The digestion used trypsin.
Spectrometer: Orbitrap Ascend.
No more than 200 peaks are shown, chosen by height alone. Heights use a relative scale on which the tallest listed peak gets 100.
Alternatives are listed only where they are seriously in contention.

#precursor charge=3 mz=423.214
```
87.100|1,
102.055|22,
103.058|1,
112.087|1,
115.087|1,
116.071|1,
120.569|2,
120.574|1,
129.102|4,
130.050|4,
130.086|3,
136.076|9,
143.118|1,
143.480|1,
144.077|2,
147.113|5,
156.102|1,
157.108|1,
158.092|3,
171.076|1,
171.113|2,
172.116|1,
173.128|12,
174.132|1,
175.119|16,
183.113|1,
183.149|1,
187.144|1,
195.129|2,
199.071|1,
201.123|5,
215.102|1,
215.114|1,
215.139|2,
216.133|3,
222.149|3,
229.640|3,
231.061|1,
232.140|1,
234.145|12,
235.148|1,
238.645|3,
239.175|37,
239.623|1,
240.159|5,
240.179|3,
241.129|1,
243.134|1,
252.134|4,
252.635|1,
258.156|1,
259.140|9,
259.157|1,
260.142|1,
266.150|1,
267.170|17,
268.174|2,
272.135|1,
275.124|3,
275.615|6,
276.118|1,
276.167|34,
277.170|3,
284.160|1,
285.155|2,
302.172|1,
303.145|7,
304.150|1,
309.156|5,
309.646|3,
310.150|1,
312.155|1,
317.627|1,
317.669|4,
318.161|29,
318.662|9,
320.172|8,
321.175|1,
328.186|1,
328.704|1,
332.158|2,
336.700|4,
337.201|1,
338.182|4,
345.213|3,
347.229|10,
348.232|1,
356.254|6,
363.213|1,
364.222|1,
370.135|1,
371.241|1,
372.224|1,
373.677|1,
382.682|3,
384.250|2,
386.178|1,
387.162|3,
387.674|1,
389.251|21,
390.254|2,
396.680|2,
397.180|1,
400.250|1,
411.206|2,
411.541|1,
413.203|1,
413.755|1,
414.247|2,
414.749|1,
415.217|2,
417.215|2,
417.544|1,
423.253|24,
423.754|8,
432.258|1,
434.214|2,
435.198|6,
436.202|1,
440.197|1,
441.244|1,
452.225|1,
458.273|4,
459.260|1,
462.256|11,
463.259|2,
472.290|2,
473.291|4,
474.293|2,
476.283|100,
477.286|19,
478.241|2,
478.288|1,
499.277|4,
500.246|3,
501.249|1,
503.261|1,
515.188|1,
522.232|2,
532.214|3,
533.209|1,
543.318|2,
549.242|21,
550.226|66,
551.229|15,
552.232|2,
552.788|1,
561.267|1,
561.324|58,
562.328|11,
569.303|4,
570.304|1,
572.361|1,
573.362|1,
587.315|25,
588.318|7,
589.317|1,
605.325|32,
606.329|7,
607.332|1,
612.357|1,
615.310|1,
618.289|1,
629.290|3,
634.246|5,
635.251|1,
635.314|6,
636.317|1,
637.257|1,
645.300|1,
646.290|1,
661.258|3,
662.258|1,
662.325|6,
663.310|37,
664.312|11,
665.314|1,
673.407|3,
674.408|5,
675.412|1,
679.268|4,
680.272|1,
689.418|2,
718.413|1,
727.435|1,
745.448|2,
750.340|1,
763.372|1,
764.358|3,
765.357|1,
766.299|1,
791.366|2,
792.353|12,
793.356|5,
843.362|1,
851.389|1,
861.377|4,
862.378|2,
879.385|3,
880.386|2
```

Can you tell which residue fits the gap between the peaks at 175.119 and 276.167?
Taking the difference yields 101.048, in agreement with threonine (T), residue mass 101.048.

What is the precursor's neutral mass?
Neutral mass = 3 × (m/z − 1.00728) = 1266.620 Da.

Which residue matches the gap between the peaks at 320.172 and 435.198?
Gap: 115.026 | Match: asparagine (N) with deamidation | Residue mass: 115.027

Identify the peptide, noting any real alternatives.
1. YRN(deam)DLESLTR: 0.95

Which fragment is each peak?
immonium E 102.055
immonium E iso1 103.058
immonium R-NH3 112.087
immonium Y 136.076
y1-H2O 157.108
y1-NH3 158.092
internal SL-CO 173.128
internal SL-CO iso1 174.132
y1 175.119
internal SL-H2O 183.113
internal LT-CO 187.144
y3 2+ 195.129
internal SL 201.123
internal LT 215.139
y4-H2O 2+ 229.640
internal N(deam)D 231.061
y4 2+ 238.645
internal LE 243.134
y2-H2O 258.156
y2-NH3 259.140
y2-NH3 iso1 260.142
internal RN(deam) 272.135
b4 2+ 275.615
b4 2+ iso1 276.118
y2 276.167
y2 iso1 277.170
internal SLT-H2O 284.160
internal SLT 302.172
b2-NH3 303.145
b2-NH3 iso1 304.150
b2 320.172
b2 iso1 321.175
b5 2+ 332.158
y3-H2O 371.241
y3-NH3 372.224
internal RN(deam)D 387.162
b6-H2O 2+ 387.674
y3 389.251
y3 iso1 390.254
b6 2+ 396.680
b6 2+ iso1 397.180
b3 435.198
b3 iso1 436.202
b7 2+ 440.197
y4-H2O 458.273
y4-NH3 459.260
y4 476.283
y4 iso1 477.286
y4 iso2 478.288
internal RN(deam)DL 500.246
internal RN(deam)DL iso1 501.249
a4 522.232
b4-H2O 532.214
b4 550.226
b4 iso1 551.229
b4 iso2 552.232
y9 2+ 552.788
y5-H2O 587.315
y5-H2O iso1 588.318
y5-H2O iso2 589.317
y5 605.325
y5 iso1 606.329
y5 iso2 607.332
a5 635.314
a5 iso1 636.317
b5-H2O 645.300
b5 663.310
b5 iso1 664.312
b5 iso2 665.314
y6 718.413
a6 764.358
a6 iso1 765.357
b6 792.353
b6 iso1 793.356
a7 851.389
b7-H2O 861.377
b7-H2O iso1 862.378
b7 879.385
b7 iso1 880.386